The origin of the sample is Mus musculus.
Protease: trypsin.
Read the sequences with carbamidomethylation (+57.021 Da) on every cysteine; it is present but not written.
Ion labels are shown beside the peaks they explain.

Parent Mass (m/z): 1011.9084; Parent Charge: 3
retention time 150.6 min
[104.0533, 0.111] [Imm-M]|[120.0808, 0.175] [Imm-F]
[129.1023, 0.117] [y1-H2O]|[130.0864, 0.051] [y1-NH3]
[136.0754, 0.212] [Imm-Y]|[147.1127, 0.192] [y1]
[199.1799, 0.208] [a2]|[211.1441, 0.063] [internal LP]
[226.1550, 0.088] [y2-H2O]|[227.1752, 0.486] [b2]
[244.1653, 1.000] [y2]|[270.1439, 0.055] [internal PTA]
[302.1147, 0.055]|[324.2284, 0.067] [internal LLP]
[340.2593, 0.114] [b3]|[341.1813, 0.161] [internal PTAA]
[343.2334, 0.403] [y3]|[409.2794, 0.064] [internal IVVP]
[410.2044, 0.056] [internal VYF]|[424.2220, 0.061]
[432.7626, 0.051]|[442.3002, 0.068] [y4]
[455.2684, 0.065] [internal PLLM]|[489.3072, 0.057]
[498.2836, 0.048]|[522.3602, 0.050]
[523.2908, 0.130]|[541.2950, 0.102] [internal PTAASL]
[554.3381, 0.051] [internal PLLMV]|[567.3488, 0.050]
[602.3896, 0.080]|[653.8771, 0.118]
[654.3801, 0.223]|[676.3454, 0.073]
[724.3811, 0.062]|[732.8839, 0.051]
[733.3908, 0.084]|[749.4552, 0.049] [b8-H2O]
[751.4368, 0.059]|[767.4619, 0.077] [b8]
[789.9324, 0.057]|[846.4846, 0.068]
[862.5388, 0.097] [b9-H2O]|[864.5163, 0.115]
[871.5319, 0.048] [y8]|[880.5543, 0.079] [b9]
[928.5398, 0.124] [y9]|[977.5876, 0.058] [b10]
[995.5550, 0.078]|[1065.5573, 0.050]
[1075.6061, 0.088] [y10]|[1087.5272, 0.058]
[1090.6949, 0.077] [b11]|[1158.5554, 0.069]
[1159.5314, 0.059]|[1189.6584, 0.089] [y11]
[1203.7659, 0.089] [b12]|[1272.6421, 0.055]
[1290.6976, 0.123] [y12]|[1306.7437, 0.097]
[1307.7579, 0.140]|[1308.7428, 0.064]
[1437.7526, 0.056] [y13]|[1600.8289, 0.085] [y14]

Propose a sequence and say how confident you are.
LLLPTAASLPLLMVYFTNFGNTTIVVPK
Conf.: 99%

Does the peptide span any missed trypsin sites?
None present.

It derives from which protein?
UDP-N-acetylglucosamine--dolichyl-phosphate N-acetylglucosaminephosphotransferase (Dpagt1, P42867), residues 128 to 155.